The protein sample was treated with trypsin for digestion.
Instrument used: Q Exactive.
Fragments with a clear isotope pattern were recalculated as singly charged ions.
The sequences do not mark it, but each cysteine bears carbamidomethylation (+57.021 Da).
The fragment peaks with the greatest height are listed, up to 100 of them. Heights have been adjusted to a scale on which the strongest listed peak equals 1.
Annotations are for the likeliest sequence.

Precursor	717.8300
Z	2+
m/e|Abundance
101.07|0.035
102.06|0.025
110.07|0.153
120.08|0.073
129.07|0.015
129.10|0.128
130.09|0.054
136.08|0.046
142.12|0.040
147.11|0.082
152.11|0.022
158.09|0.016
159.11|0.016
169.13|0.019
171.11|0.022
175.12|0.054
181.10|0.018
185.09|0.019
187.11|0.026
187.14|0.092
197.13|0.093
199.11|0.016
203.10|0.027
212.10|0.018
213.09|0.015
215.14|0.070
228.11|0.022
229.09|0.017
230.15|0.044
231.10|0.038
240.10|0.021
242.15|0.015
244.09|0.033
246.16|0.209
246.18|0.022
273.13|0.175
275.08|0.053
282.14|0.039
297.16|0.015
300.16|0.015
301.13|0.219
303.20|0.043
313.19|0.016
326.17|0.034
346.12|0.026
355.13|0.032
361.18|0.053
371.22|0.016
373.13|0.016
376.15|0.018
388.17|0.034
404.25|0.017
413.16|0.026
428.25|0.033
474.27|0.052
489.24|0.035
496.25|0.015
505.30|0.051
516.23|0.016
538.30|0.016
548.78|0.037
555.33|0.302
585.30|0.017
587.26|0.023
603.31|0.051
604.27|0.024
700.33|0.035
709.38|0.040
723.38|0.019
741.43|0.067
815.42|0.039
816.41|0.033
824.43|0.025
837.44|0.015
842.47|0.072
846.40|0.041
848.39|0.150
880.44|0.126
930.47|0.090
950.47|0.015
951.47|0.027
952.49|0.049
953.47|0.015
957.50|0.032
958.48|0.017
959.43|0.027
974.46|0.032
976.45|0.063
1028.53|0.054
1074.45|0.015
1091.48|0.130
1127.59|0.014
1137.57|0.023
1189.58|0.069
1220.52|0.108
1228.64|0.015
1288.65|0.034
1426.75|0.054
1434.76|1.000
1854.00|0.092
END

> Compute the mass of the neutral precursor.
Take the m/z, subtract 1.00728, multiply what remains by 2, and you get 1433.645 Da.

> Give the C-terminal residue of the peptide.
Arginine, i.e. R.

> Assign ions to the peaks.
246.16  y2
848.39  y7
1091.48  y9
1220.52  y10
197.13  b2-H2O
187.14  a2
215.14  b2
976.45  y8
175.12  y1
361.18  y3
474.27  y4
603.31  y5
101.07  Imm-Q
700.33  y6-NH3
326.17  b3-H2O
355.13  EDQ-H2O internal
959.43  y8-NH3
346.12  TED internal
102.06  Imm-E
587.26  b5
585.30  y5-H2O
373.13  EDQ internal
158.09  y1-NH3
300.16  LDA internal
1074.45  y9-NH3

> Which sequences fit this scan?
LTEDQMNELDAR (prob. 0.99)

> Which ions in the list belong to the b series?
b2 and b5.

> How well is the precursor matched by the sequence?
The error is -0.1 ppm relative to the theoretical m/z of 717.8301.

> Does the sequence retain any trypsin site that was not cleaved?
Missed cleavages: none.